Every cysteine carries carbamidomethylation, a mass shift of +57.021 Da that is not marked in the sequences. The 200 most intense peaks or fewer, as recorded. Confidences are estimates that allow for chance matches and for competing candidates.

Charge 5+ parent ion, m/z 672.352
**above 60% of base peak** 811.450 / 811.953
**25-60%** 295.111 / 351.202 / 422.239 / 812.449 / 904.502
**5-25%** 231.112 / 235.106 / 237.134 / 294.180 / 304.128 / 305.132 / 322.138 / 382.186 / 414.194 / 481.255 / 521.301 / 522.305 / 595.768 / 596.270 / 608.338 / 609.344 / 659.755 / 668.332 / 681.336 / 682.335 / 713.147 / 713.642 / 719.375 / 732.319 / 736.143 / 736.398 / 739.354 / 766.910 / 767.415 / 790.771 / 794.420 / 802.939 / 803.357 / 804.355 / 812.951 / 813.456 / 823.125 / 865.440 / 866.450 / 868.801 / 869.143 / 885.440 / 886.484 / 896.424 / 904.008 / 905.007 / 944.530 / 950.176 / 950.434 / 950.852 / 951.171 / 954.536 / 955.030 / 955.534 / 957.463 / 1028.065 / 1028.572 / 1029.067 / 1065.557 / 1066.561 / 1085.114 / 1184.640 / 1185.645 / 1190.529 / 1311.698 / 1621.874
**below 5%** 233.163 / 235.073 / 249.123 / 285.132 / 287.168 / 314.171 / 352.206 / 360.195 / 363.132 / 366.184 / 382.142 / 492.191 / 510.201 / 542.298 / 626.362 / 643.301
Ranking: {"FM[+15.9949]SQPFHVAEIFTGKPGK[+28.0313]FVSLEQSVAGFK": 0.85, "another sequence or form": 0.15}
Molecular formula: C158H237N37O42S | Calculated mass: 3356.7268 Da | Cleavages seen: 18 of 29 | From protein: ATP synthase subunit beta (PANT1444_LOCUS20575, A0A7S0I4T9) | Location: 430-459 | Taxon: Phaeocystis antarctica | Precursor neutral mass: 3356.724 Da | Residues whose order the peaks leave open: F1-M2, P5-H7, A9-E10, G14-K15, P16-K18, F19-V20, S21-L22, S25-V26, F29-K30
Identified fragments: 231.112 = b2-CH4SO; 235.073 = internal-M[+15.9949]S; 237.134 = internal-HV; 249.123 = internal-FT; 285.132 = internal-FH; 294.180 = y2; 295.111 = b2; 314.171 = internal-AEI; 351.202 = y3; 352.206 = y3 isotope; 363.132 = internal-M[+15.9949]SQ; 382.142 = b3; 382.186 = internal-PFH; 422.239 = y4; 481.255 = y9-NH3++; 492.191 = b4-H2O; 510.201 = b4; 595.768 = b10++; 596.270 = b10++ isotope; 608.338 = y6; 609.344 = y6 isotope; 643.301 = b11-H2O++; 681.336 = internal-PFHVAE; 682.335 = internal-PFHVAE isotope; 719.375 = y7-NH3; 736.398 = y7; 802.939 = y15-NH3++; 811.450 = y15++; 811.953 = y15++ isotope; 812.449 = y15++ 2nd isotope; 812.951 = y15++ 3rd isotope; 823.125 = y23+++; 865.440 = y8; 866.450 = y8 isotope; 904.008 = y17++; 904.502 = y17++ isotope; 905.007 = y17++ 2nd isotope; 950.176 = y26+++; 954.536 = y18++; 955.030 = y18++ isotope; 955.534 = y18++ 2nd isotope; 1028.065 = y19++; 1028.572 = y19++ isotope; 1029.067 = y19++ 2nd isotope; 1065.557 = y10; 1066.561 = y10 isotope; 1184.640 = y22++; 1190.529 = b10; 1311.698 = y12

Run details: The sample originates from Phaeocystis antarctica. Tryptic digests of culture proteins; trap and C18 reverse-phase nano-LC (140 min gradient) on a Q Exactive Orbitrap, data-dependent top-10 MS2, label-free. Proteolysis: trypsin. Mass spectrometer: Q Exactive.